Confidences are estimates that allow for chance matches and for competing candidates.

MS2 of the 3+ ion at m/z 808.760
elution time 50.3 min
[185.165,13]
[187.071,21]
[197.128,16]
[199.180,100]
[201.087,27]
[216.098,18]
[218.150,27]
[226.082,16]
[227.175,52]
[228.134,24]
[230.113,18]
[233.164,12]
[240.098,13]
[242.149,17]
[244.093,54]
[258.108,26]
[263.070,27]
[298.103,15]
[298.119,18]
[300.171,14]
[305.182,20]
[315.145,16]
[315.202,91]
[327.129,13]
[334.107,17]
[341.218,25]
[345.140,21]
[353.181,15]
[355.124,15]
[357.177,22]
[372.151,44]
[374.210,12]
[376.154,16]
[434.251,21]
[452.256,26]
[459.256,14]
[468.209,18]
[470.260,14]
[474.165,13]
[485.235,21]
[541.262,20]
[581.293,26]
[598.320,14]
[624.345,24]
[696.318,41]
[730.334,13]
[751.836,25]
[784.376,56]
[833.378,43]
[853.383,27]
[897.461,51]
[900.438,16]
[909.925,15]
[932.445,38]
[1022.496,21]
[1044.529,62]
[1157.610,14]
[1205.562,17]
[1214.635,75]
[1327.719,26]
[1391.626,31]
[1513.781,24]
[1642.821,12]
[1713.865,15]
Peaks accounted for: 187.071 [EG internal], 199.180 [a2], 201.087 [AE internal], 216.098 [NE-CO internal], 218.150 [y2], 226.082 [NE-H2O internal], 227.175 [b2], 228.134 [LN internal], 240.098 [EQ-H2O internal], 242.149 [QL internal], 244.093 [NE internal], 258.108 [EQ internal], 315.202 [y3], 341.218 [b3], 357.177 [LNE internal], 372.151 [NEQ internal], 434.251 [y4-H2O], 470.260 [b4], 485.235 [LNEQ internal], 581.293 [b5-NH3], 598.320 [b5], 624.345 [y6], 784.376 [y7], 897.461 [y8], 1044.529 [y9], 1157.610 [y10], 1214.635 [y11], 1327.719 [y12], 1513.781 [y14], 1642.821 [y15], 1713.865 [y16]
Likeliest peptide: ILNEQLAEGEIGLFLC(+57.02)TAHPAK [99%]
Modifications: carbamidomethylation on C16
Monoisotopic mass: 2423.2519 Da
Matched intensity: 61%
Backbone bonds with an ion: 16 of 21
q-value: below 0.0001
Species: Aliivibrio salmonicida
Measured neutral mass: 2423.258 Da
Further peaks fit a co-eluting peptide: TGADM(+15.99)LLWQGEC(+57.02)IVHDEFSAK, charge 3, m/z 808.37; its peaks: 230.113 [b3], 305.182 [y3], 345.140 [b4], 696.318 [y6], 833.378 [y7], 932.445 [y8], 1205.562 [y10], 1391.626 [y12]

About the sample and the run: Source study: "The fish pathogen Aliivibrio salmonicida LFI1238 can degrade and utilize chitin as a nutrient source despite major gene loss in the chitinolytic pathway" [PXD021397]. Derived from Aliivibrio salmonicida LFI1238. Conditions of this sample: strain: LFI1238; medium: minimal medium with 1% beta-chitin as sole carbon source; time: mid-exponential phase. Protease for the digest: trypsin. Spectra from Q Exactive, fragmentation method HCD.